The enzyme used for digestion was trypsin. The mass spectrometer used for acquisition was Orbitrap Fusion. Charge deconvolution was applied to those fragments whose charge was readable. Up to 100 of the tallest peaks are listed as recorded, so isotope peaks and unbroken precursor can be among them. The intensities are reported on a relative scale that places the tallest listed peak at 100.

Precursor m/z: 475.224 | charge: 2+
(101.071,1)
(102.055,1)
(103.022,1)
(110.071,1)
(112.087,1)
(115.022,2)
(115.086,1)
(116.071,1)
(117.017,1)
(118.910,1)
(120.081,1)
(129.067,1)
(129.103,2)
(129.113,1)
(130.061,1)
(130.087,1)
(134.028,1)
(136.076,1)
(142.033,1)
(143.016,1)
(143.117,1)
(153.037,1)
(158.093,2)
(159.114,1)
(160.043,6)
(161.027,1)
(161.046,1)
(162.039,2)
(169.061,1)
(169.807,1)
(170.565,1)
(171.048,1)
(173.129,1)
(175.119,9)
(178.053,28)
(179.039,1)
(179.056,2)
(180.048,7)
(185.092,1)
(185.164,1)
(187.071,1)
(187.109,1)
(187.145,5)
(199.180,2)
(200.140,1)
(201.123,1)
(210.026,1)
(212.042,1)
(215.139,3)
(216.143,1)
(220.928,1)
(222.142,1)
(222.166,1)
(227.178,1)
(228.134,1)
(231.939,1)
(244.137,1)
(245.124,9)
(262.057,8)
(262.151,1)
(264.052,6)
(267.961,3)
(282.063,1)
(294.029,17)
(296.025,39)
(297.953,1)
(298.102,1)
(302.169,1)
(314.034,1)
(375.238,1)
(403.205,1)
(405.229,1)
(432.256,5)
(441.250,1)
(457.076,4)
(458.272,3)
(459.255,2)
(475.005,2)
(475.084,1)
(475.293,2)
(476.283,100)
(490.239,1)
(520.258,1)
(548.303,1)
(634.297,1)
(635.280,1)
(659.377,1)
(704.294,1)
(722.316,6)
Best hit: AGVSDDMVR [90%]
Mods: none
Monoisotopic mass: 948.4335 Da
Matched intensity: 7%
Measured neutral mass: 948.433 Da
Order not fixed by the main ion series: A1-G2, M7-V8
Interpreted peaks: 175.119 = y1; 722.316 = y6; 158.093 = y1-NH3; 635.280 = y5; 520.258 = y4; 405.229 = y3; 129.067 = b2; 101.071 = a2; 228.134 = b3; 129.113 = imm(R); 200.140 = a3; 112.087 = imm(R-NH3); 704.294 = y6-H2O